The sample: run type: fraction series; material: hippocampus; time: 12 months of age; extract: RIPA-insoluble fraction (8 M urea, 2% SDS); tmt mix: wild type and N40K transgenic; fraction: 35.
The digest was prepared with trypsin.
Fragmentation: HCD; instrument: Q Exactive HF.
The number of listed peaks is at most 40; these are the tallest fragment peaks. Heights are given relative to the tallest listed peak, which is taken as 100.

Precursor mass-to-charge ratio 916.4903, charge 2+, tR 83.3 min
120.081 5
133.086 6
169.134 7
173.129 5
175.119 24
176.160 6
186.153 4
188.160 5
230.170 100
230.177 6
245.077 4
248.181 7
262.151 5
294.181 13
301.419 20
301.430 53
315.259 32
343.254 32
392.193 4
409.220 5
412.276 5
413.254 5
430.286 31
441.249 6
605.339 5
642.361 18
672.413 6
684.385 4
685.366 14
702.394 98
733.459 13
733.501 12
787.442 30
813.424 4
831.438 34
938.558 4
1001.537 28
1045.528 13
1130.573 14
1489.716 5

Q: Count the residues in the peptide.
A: Residue count: 14.

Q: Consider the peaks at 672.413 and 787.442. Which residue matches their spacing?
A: The interval measures 115.029 and matches aspartate (D), residue mass 115.027.

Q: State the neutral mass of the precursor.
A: Neutral mass = 2 × (m/z − 1.00728) = 1830.966 Da.

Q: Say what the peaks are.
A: 120.081 [Imm-F]; 175.119 [y1]; 230.170 [cleaved tag]; 245.077 [internal ED]; 262.151 [y2]; 294.181 [internal PPV]; 315.259 [a1]; 343.254 [b1]; 392.193 [y3-NH3]; 409.220 [y3]; 412.276 [b2-H2O]; 430.286 [b2]; 441.249 [internal PPVF]; 605.339 [y5]; 672.413 [b4]; 684.385 [y6-H2O]; 685.366 [y6-NH3]; 702.394 [y6]; 787.442 [b5]; 813.424 [y7-H2O]; 831.438 [y7]; 1001.537 [b7]; 1045.528 [y9]; 1130.573 [b8]; 1489.716 [y13]

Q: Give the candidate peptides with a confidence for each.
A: [TMT6plex]-ISIEDVDEPPVFSR (0.99)